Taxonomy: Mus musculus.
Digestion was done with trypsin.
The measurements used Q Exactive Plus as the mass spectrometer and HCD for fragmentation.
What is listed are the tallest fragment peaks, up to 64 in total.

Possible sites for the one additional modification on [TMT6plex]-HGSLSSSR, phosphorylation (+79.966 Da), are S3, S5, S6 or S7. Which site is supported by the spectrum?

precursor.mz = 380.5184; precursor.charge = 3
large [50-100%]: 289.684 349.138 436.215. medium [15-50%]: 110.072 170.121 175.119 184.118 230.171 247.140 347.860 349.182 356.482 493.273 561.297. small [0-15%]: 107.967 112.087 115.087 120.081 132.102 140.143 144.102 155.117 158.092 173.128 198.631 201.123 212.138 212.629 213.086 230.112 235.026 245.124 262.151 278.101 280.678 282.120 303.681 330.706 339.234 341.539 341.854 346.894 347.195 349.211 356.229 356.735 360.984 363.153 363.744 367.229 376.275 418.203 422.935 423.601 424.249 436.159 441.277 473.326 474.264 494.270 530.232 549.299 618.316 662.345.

Fits S3, not S5: y4 at 436.215 and y5 at 549.299. S3 fits y3 at 349.182, y4 at 436.215 and y5 at 549.299; the alternative, S6, fails to. S3, not S7, is consistent with y2 at 262.151, y3 at 349.182 and y4 at 436.215. The site turns out to be S3: [TMT6plex]-HGS[Phospho]LSSSR.

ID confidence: almost certain
Ions assigned: H immonium at 110.072 | R-17 immonium at 112.087 | y1-17 at 158.092 | y1 at 175.119 | b1^2 at 184.118 | b2^2 at 212.629 | cleaved tag at 230.171 | y2-17 at 245.124 | b3-98^2 at 247.140 | y2 at 262.151 | b4-98^2 at 303.681 | a1 at 339.234 | b5-98^2 at 347.195 | precursor-98^3 at 347.860 | y3 at 349.182 | b1 at 367.229 | y4-18 at 418.203 | b2 at 424.249 | y4 at 436.215 | b3-98 at 493.273 | y5 at 549.299 | y6-98 at 618.316